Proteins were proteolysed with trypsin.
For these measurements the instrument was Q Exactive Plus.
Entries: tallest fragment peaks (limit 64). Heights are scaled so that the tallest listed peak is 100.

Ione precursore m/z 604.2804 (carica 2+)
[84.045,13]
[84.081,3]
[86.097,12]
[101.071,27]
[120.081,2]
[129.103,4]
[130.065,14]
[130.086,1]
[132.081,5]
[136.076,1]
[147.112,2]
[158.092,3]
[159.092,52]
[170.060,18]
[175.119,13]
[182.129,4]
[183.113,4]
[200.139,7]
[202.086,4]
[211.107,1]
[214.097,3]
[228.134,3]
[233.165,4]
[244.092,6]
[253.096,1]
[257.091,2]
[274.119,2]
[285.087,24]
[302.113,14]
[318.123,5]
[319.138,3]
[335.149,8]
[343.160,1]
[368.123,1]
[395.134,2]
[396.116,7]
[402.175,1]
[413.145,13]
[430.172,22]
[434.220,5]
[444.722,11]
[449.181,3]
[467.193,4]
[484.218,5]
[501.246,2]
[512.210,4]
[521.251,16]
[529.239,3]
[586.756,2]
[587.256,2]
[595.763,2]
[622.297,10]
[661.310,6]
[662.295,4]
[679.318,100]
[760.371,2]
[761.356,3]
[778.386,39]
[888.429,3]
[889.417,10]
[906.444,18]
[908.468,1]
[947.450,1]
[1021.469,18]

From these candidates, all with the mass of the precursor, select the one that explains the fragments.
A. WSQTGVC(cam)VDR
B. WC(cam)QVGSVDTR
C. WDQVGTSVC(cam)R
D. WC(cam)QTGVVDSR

Option C.

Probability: 99%
Ions assigned: immonium Q-NH3 at 84.05; immonium Q at 101.07; y(1)-NH3 at 158.09; immonium W at 159.09; y(1) at 175.12; internal QV-CO at 200.14; internal QV at 228.13; internal DQ at 244.09; a(2) at 274.12; b(2) at 302.11; y(2)-NH3 at 318.12; y(2) at 335.15; internal DQV at 343.16; a(3) at 402.18; b(3)-NH3 at 413.15; b(3) at 430.17; y(3) at 434.22; y(8)-H2O++ at 444.72; a(4) at 501.25; b(4)-NH3 at 512.21; y(4) at 521.25; b(4) at 529.24; precursor-NH3++ at 595.76; y(5) at 622.30; y(6)-H2O at 661.31; y(6)-NH3 at 662.30; y(6) at 679.32; y(7)-H2O at 760.37; y(7)-NH3 at 761.36; y(7) at 778.39; y(8)-H2O at 888.43; y(8)-NH3 at 889.42; y(8) at 906.44; y(9) at 1021.47